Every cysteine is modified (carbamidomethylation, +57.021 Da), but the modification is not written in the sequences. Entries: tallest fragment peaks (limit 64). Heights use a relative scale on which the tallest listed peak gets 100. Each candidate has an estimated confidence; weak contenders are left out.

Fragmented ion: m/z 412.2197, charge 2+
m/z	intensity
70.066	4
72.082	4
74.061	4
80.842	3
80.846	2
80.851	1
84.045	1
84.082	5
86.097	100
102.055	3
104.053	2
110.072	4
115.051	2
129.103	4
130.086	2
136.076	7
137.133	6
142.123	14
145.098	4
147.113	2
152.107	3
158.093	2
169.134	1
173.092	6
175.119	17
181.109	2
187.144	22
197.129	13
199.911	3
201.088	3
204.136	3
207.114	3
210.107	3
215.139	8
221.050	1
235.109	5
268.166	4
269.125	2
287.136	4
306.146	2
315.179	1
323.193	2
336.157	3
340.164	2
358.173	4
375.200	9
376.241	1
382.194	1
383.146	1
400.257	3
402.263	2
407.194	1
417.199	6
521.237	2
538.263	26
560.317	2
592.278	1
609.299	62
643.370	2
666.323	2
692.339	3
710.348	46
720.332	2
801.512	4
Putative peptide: ITAYAER
Posterior probability: 0.99
Calculated monoisotopic mass: 822.4236 Da; Mass error: +1.6 ppm; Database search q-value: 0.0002; Observed mass: 822.425 Da
Assignments: 86.097 immonium L/I, 609.299 y5, 710.348 y6, 538.263 y4, 187.144 a2, 175.119 y1, 197.129 b2-H2O, 375.200 y3, 215.139 b2, 136.076 immonium Y, 173.092 int. TA, 235.109 int. AY, 74.061 immonium T, 358.173 y3-NH3, 145.098 int. TA-CO, 268.166 b3-H2O, 287.136 y2-NH3, 207.114 int. AY-CO, 201.088 int. AE, 692.339 y6-H2O, 336.157 int. TAY, 102.055 immonium E, 158.093 y1-NH3, 306.146 int. AYA, 521.237 y4-NH3, 407.194 int. TAYA, 84.045 immonium E-H2O, 592.278 y5-NH3

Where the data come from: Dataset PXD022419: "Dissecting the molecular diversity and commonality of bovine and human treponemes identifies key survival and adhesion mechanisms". Recorded for this sample: organism: Treponema phagedenis; material: cell pellet. Protease for the digest: trypsin. Which instrument? Q Exactive.